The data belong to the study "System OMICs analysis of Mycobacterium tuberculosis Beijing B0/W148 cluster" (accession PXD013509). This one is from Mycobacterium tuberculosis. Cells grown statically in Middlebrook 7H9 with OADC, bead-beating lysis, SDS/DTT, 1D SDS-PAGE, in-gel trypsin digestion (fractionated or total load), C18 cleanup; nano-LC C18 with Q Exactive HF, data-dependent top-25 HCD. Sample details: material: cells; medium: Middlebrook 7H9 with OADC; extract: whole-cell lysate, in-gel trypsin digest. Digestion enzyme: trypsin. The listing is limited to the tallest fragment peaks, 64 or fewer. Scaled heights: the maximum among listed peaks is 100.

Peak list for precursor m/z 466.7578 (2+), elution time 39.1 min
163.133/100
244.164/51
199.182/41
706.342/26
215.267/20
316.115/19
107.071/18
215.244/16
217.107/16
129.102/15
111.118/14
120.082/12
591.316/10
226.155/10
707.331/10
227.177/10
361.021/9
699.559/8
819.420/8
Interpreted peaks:
244.16 → y2
591.32 → y5
706.34 → y6
819.42 → y7
227.18 → b2
129.10 → y1-H2O
226.16 → y2-H2O
199.18 → a2
316.12 → DAE internal
120.08 → Imm-F
First choice: LLDAEFPK (99%)
Modified residues: none; Elemental formula: C44H69N9O13; Mass error: -0.5 ppm; Share of listed intensity explained: 49%; Bond coverage: 4 of 7; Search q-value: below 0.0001; Protein match: Beta sliding clamp (dnaN, P9WNU1); Residues: 253-260; Taxon: Mycobacterium tuberculosis; Measured neutral mass: 931.501 Da; Order not fixed by the main ion series: A4-F6, P7-K8